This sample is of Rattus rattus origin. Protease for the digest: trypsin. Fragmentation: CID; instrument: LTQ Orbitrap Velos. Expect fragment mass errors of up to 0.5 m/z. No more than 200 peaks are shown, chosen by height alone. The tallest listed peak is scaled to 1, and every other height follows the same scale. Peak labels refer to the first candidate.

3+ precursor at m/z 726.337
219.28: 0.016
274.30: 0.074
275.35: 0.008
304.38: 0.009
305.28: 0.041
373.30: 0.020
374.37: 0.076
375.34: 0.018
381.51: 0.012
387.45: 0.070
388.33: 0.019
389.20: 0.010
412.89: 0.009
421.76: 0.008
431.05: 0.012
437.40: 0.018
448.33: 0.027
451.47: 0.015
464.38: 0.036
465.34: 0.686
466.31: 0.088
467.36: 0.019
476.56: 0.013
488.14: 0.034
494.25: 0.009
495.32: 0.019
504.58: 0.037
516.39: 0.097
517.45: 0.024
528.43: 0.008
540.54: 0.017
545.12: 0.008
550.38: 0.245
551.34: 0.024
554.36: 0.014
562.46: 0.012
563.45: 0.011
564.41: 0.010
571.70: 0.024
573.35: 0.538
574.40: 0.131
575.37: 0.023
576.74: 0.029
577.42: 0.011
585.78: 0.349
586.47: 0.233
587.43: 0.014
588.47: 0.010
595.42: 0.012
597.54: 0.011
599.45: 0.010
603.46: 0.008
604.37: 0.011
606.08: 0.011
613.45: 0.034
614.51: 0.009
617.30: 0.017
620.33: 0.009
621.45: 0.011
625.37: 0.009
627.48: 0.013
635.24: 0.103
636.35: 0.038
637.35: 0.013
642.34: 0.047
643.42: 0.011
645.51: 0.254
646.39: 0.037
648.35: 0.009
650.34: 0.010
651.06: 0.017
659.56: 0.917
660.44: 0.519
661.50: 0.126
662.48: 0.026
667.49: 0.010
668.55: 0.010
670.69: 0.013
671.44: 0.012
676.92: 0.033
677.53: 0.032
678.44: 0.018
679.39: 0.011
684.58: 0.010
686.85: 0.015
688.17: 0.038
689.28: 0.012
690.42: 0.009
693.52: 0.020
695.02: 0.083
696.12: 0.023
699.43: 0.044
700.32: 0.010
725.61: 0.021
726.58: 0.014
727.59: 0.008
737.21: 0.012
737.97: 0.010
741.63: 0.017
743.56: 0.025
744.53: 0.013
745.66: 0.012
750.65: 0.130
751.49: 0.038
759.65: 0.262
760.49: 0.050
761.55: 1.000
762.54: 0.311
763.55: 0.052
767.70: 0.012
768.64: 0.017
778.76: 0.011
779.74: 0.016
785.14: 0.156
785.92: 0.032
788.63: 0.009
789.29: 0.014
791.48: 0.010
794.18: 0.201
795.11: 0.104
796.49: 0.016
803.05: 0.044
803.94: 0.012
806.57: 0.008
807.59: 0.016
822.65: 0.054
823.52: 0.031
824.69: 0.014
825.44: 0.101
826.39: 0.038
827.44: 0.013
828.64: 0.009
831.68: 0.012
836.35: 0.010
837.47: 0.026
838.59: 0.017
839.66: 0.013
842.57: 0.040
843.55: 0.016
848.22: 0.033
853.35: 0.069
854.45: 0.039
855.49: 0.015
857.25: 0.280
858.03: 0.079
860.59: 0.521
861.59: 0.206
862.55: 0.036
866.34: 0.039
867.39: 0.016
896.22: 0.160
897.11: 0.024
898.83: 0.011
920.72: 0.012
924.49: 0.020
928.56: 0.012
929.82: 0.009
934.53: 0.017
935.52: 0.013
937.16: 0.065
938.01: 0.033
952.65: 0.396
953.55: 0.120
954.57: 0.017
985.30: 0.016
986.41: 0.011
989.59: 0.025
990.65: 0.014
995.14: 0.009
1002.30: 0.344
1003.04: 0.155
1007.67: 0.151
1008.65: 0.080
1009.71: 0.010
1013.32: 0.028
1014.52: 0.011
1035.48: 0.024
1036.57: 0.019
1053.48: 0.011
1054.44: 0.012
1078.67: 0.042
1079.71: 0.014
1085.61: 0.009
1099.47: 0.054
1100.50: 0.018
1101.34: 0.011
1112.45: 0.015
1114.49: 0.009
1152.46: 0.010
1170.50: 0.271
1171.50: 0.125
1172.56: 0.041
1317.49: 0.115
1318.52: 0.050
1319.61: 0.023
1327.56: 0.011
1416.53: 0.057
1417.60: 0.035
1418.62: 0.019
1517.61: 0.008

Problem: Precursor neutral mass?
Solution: 2175.989 Da. Working: subtract the proton mass 1.00728 from the m/z, then multiply by 3.

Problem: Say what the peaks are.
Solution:
m/z 274.30: y2 +VR
m/z 387.45: y3 +L
m/z 516.39: y4 +E
m/z 573.35: y5 +G
m/z 660.44: y6 +S
m/z 761.55: y7 +T
m/z 860.59: y8 +V
m/z 1007.67: y9 +F
m/z 504.58: y9²⁺
m/z 1078.67: y10 +A
m/z 613.45: y11²⁺ +M(ox)
m/z 857.25: y15²⁺
m/z 465.34: b1 +(itraq8)-C(cam)
m/z 677.53: b3 +PD
m/z 837.47: b4 +C(cam)
m/z 1099.47: b6 +DM(ox)
m/z 550.38: b6²⁺
m/z 1170.50: b7 +A
m/z 585.78: b7²⁺
m/z 1317.49: b8 +F
m/z 659.56: b8²⁺
m/z 1416.53: b9 +V
m/z 759.65: b10²⁺ +T
m/z 803.05: b11²⁺ +S
m/z 896.22: b13²⁺ +GE
m/z 952.65: b14²⁺ +L
m/z 1002.30: b15²⁺ +V
m/z 743.56: y7-H2O
m/z 842.57: y8-H2O
m/z 989.59: y9-H2O
m/z 794.18: b11-H2O²⁺
m/z 750.65: b10-H2O²⁺ or y13²⁺
m/z 388.33: y3 isotope
m/z 466.31: b1 isotope
m/z 517.45: y4 isotope
m/z 574.40: y5 isotope
m/z 661.50: y6 isotope
m/z 678.44: b3 isotope
m/z 744.53: y7-H2O isotope
m/z 762.54: y7 isotope
m/z 838.59: b4 isotope
m/z 843.55: y8-H2O isotope
m/z 861.59: y8 isotope
m/z 990.65: y9-H2O isotope
m/z 1008.65: y9 isotope
m/z 1079.71: y10 isotope
m/z 1100.50: b6 isotope
m/z 1171.50: b7 isotope
m/z 1318.52: b8 isotope
m/z 1417.60: b9 isotope

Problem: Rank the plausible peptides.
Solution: (itraq8)-C(cam)PDC(cam)DM(ox)AFVTSGELVR
Probability: 99%